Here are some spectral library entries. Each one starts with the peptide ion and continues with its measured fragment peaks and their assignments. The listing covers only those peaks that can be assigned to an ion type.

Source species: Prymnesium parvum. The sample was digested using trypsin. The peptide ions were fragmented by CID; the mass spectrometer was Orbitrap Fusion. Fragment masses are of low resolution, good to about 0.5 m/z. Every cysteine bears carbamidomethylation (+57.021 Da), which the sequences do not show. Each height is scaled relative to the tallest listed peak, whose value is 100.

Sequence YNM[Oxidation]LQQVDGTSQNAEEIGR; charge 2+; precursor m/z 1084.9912
474.34 = 17 y4
538.52 = 10 b4
603.52 = 13 y5
666.27 = 14 b5
674.48 = 11 y6
788.42 = 29 y7
794.58 = 12 b6
876.31 = 20 b7-NH3
893.31 = 17 b7
916.43 = 17 y8
1003.45 = 32 y9
1008.53 = 23 b8
1161.69 = 37 y11
1276.60 = 100 y12
1375.74 = 34 y13
1486.58 = 8 y14-NH3
1503.79 = 29 y14
1566.58 = 12 b14
1631.81 = 20 y15
1937.73 = 8 b17
Est. probability: 99%

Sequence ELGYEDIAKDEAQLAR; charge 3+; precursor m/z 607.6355
175.13 = 6 y1
215.17 = 9 a2
225.13 = 8 b2-H2O
243.13 = 8 b2
244.13 = 9 y4^2+
246.24 = 38 y2
279.69 = 9 y5^2+
359.25 = 54 y3
445.23 = 38 b4-H2O
465.69 = 26 y8^2+
470.30 = 8 y4-NH3
487.32 = 100 y4
501.25 = 51 y9^2+ or b9-H2O^2+
557.78 = 15 y10^2+
558.42 = 97 y5
574.30 = 25 b5-H2O
615.36 = 41 y11^2+
623.29 = 30 b11-H2O^2+
658.82 = 64 b12-H2O^2+
670.89 = 14 y12-H2O^2+
679.86 = 78 y12^2+
687.31 = 9 y6
689.32 = 26 b6-H2O
722.85 = 17 b13-H2O^2+
761.45 = 8 y13^2+
779.35 = 31 b14-H2O^2+
789.91 = 82 y14^2+
802.41 = 47 y7
814.96 = 18 b15-H2O^2+
873.45 = 52 b8-H2O
1116.61 = 14 b10-H2O
1245.58 = 19 b11-H2O
Est. probability: 99%

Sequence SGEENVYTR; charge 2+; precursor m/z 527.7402
175.15 = 9 y1
274.09 = 9 b3
276.17 = 25 y2
385.16 = 4 b4-H2O
403.19 = 15 b4
421.18 = 3 y3-H2O
439.27 = 100 y3
455.72 = 9 y7^2+
499.22 = 5 b5-H2O
500.17 = 13 b5-NH3
517.21 = 8 b5
518.80 = 50 precursor-H2O^2+
538.34 = 18 y4
599.29 = 30 b6-NH3
616.30 = 29 b6
652.34 = 33 y5
762.34 = 5 b7-NH3
779.34 = 7 b7
781.47 = 29 y6
863.36 = 4 b8-NH3
910.40 = 4 y7
Est. probability: 99%

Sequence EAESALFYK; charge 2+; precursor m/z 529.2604
201.12 = 8 b2
310.14 = 60 y2
312.11 = 15 b3-H2O
399.14 = 22 b4-H2O
429.29 = 7 y7^2+
457.29 = 96 y3
470.16 = 44 b5-H2O
471.20 = 7 b5-H2O isotope
520.26 = 100 precursor-H2O^2+
570.35 = 64 y4
571.36 = 21 y4 isotope
583.30 = 60 b6-H2O
641.44 = 24 y5
728.42 = 30 y6
729.44 = 10 y6 isotope
730.32 = 33 b7-H2O
731.17 = 11 b7-H2O isotope
857.47 = 8 y7
893.37 = 16 b8-H2O
894.44 = 10 b8-H2O isotope
Est. probability: 99%

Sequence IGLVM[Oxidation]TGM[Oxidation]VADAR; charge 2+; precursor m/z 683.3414
246.18 = 20 y2
284.17 = 12 b3
355.24 = 8 a4
361.16 = 7 y3
383.26 = 9 b4
432.21 = 12 y4
531.20 = 9 y5
613.33 = 7 b6-H2O
631.38 = 8 b6
661.33 = 7 y6-NH3
674.35 = 100 precursor-H2O^2+
735.39 = 20 y7
835.39 = 5 b8
836.47 = 29 y8
837.40 = 9 y8 isotope
983.48 = 53 y9
984.43 = 6 y9 isotope
1005.41 = 9 b10
1120.56 = 20 b11
Est. probability: 99%

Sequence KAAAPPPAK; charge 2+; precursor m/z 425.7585
129.14 = 24 y1-H2O
147.17 = 11 y1
183.22 = 5 b2-NH3
243.25 = 8 a3
342.33 = 12 b4
361.76 = 5 y8^2+
412.22 = 5 y4
416.67 = 100 precursor-H2O^2+
509.39 = 36 y5
651.42 = 19 y7
704.40 = 17 b8
722.39 = 35 y8
Est. probability: 99%